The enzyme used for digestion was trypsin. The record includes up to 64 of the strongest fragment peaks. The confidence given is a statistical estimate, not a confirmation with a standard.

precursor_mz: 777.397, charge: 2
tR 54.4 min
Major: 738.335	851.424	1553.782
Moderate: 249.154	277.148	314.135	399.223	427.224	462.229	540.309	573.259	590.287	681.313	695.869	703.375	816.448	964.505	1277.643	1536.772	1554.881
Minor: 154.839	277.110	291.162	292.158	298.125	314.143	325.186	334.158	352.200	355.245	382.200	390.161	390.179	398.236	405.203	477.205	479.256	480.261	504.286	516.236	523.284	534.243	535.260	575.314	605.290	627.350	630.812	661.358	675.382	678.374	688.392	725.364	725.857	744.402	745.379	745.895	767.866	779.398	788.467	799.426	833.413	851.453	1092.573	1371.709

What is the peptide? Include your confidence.
YIGQQILGFENSGK (confident, 99%)

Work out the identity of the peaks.
291.162: y3+ +SGK, 405.203: y4+ +N, 534.243: y5+ +E, 681.313: y6+ +F, 738.335: y7+ +G, 851.424: y8+ +L, 964.505: y9+ +I, 1092.573: y10+ +Q, 1277.643: y12+ +GQ, 695.869: y13++ +I, 277.148: b2+ +YI, 462.229: b4+ +GQ, 590.287: b5+ +Q, 703.375: b6+ +I, 816.448: b7+ +L, 516.236: y5-H2O+, 833.413: y8-H2O+, 630.812: y12-NH3++, 573.259: b5-NH3+, 799.426: b7-NH3+, 249.154: a2+, 1553.782: prec+, 314.143: internal GQQ, 427.224: internal IGQQ

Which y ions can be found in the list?
y3, y4, y5, y6, y7, y8, y9, y10, y12 and y13.

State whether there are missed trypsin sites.
Zero missed sites.